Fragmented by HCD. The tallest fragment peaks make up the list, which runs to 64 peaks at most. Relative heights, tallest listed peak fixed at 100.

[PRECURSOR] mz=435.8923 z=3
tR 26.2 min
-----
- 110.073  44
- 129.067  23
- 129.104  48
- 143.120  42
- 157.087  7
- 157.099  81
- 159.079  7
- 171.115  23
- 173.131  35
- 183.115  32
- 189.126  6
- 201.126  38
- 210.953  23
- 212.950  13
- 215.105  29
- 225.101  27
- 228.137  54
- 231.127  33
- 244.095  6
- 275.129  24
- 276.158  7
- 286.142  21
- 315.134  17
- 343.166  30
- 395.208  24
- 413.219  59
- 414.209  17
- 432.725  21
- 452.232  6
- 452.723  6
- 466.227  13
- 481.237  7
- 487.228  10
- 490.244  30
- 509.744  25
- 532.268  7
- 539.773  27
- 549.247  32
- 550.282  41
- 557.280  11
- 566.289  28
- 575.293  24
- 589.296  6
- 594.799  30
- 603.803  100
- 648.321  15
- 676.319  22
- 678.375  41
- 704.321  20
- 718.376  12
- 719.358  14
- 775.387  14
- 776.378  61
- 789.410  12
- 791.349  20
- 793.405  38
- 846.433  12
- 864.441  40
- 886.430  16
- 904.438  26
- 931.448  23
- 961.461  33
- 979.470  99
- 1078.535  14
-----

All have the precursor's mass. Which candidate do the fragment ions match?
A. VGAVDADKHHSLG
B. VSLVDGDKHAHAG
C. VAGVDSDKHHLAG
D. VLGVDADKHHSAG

The peptide is VGAVDADKHHSLG (A).

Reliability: 99%
Fragment ions:
ion	m/z
y(2)	189.126
y(3)	276.158
y(4)	413.219
y(5)	550.282
y(6)	678.375
y(7)	793.405
y(8)	864.441
y(8)^2+	432.725
y(9)	979.470
y(9)^2+	490.244
y(10)	1078.535
y(10)^2+	539.773
y(11)^2+	575.293
y(12)^2+	603.803
b(2)	157.099
b(3)	228.137
y(2)-H2O	171.115
y(4)-H2O	395.208
y(5)-H2O	532.268
y(7)-H2O	775.387
y(7)-NH3	776.378
y(8)-H2O	846.433
y(9)-H2O	961.461
y(9)-H2O^2+	481.237
y(11)-H2O^2+	566.289
y(12)-H2O^2+	594.799
a(2)	129.104
internal-GA	129.067
internal-SL-CO	173.131
internal-SL-H2O	183.115
internal-SL	201.126
internal-VD	215.105
internal-HS	225.101
internal-HH	275.129
internal-AVD	286.142
internal-GAVD	343.166
internal-ADKH	452.232
H immonium	110.073